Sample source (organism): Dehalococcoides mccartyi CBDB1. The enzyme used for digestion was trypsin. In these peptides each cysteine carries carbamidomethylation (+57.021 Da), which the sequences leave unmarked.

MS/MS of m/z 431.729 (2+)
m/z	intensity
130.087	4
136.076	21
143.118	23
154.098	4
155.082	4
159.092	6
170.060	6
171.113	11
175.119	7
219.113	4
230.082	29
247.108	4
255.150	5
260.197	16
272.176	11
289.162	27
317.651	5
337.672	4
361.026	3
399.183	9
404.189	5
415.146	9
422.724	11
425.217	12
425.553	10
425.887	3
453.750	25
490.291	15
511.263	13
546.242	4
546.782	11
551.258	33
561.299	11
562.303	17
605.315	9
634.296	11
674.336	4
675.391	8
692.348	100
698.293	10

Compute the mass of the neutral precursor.
Using (m/z − 1.00728) × 2, the mass is 861.443 Da.

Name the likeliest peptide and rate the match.
GLSDTEIK
How sure: almost certain, 98%

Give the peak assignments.
- y1-NH3, 130.087
- a2, 143.118
- b2, 171.113
- y2, 260.197
- y6-H2O++, 337.672
- precursor-H2O++, 422.724
- y4, 490.291
- y5, 605.315
- y6-H2O, 674.336
- y6, 692.348